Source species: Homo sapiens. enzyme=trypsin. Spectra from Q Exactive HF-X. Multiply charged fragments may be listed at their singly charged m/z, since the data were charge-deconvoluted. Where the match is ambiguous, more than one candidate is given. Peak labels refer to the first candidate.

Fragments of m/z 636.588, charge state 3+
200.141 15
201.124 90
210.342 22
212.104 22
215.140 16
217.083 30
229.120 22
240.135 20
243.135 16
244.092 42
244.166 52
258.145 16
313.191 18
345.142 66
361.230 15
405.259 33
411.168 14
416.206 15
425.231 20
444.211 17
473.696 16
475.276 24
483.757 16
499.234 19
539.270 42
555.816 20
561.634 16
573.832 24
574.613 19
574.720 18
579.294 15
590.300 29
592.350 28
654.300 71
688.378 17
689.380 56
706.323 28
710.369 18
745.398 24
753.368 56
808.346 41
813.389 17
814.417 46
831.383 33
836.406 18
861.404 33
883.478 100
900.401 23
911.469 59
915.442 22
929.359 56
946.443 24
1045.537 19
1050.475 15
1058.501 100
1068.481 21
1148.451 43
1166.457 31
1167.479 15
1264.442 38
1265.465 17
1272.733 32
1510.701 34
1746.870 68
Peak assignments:
b2+: 201.124
y2+: 244.166
y3-H3PO4+: 313.191
y3+: 411.168
y6-H3PO4+: 710.369
y6+: 808.346
y10-H3PO4+: 1166.457
y10-H3PO4+ M+1: 1167.479
y10+: 1264.442
y10+ M+1: 1265.465
Best candidate: SITDQVSDSS[+79.9663]PYHS[+79.9663]PK
Conf.: leaning, 65%
Lower-ranked matches: SITDQVSDS[+79.9663]SPYHS[+79.9663]PK, doubtful, 20%; SITDQVS[+79.9663]DSSPYHS[+79.9663]PK, doubtful, 5%
Same sequence; the site is what is uncertain.